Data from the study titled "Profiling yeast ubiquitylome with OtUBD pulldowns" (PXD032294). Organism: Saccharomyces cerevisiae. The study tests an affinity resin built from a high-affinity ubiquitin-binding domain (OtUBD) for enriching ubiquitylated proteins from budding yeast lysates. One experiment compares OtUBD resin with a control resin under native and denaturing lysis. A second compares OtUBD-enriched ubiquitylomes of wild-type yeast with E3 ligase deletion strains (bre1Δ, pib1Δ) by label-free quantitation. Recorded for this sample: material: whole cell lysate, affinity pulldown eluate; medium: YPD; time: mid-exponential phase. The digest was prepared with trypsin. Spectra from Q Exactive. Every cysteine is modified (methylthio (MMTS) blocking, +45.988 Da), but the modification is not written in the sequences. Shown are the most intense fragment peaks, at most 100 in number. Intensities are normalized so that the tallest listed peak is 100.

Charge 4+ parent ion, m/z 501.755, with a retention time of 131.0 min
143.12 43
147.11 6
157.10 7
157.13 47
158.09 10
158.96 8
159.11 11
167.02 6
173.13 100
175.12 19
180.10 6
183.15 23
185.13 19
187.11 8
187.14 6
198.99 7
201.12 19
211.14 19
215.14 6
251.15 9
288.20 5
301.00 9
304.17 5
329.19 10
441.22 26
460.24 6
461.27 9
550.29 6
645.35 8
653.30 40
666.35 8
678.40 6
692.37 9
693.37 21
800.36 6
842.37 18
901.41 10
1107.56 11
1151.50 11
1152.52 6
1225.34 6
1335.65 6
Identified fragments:
- y1 +R, 175.12
- y2 +E, 304.17
- y3 +H, 441.22
- y5 +PD, 653.30
- y6 +F, 800.36
- y7 +T, 901.41
- y9 +SY, 1151.50
- b2 +SI, 201.12
- y1-NH3, 158.09
- a2, 173.13
Top hit: SIAIAFLHSYTFPDHER [0.99]
Chemical formula: C93H134N24O26
Intensity explained: 40%
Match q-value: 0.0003
Source protein: 5-oxoprolinase (OXP1, P28273)
Location: 197-213
Protein's organism: Saccharomyces cerevisiae
Observed mass: 2002.991 Da
Order not shown by the fragments: S1-I2, A3-H8, S9-Y10, P13-D14